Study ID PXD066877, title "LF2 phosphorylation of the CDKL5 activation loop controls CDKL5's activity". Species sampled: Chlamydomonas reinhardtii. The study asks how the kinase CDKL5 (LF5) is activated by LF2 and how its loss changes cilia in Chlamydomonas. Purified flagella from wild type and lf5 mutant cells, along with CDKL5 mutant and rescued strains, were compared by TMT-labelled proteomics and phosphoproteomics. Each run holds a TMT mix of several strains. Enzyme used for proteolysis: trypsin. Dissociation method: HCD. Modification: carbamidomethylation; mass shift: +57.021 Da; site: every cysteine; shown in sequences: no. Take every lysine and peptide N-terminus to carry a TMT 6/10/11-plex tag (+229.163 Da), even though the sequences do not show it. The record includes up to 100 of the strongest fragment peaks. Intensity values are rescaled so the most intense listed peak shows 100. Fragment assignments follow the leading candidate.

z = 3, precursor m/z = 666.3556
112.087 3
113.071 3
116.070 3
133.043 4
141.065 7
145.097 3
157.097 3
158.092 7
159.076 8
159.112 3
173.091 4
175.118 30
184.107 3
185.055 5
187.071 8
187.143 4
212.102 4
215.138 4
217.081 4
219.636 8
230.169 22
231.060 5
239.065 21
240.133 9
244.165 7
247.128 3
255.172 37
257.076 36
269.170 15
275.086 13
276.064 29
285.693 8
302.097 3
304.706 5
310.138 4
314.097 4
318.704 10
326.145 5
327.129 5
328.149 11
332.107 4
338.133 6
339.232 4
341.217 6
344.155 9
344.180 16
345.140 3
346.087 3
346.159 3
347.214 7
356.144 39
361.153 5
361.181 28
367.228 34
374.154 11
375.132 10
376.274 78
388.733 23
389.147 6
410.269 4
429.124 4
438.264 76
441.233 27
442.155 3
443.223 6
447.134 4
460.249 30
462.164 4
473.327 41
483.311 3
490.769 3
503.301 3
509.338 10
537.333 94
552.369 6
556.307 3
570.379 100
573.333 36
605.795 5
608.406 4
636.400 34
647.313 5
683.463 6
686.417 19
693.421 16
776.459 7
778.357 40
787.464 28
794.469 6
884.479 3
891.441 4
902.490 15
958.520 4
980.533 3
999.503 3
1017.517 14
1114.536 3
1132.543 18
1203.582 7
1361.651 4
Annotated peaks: imm R-NH3 112.09, int(GT-H2O) 141.07, int(TA-CO) 145.10, int(VG) 157.10, y1-NH3+ 158.09, int(GT) 159.08, int(TA) 173.09, y1+ 175.12, int(AD) 187.07, int(TL-CO) 187.14, int(TL) 215.14, int(DT) 217.08, b2++ 219.64, intact tag 230.17, int(DD) 231.06, b3++ 269.17, int(ADD) 302.10, int(DDT-H2O) 314.10, b4++ 318.70, int(DDT) 332.11, a1+ 339.23, y3-NH3+ 344.16, int(GTAD) 345.14, int(DDD) 346.09, b5++ 347.21, y3+ 361.18, b1+ 367.23, b6-H2O++ 388.73, a2+ 410.27, b2+ 438.26, y4-NH3+ 443.22, int(DDDT) 447.13, y4+ 460.25, b8++ 490.77, a3+ 509.34, b3+ 537.33, y5-NH3+ 556.31, y5+ 573.33, b10++ 605.80, a4+ 608.41, b4+ 636.40, b11-H2O++ 647.31, y6+ 686.42, b5+ 693.42, b6-H2O+ 776.46, y7+ 787.46, b6+ 794.47, y8-H2O+ 884.48, y8+ 902.49, b8+ 980.53, y9-H2O+ 999.50, y9+ 1017.52, y10-H2O+ 1114.54, y10+ 1132.54, y11+ 1203.58, y13+ 1361.65
Sequences that fit:
  HAVVGTADDDTLLVGER (99%)
Mods: only the fixed ones
Matched intensity: 53%
Protein match: PhoD-like phosphatase domain-containing protein (CHLRE_01g045150v5, A0A2K3E7N7)
Location: 555-571
Taxon: Chlamydomonas reinhardtii
Precursor neutral mass: 1996.045 Da
Stretches of unproven order: G15-E16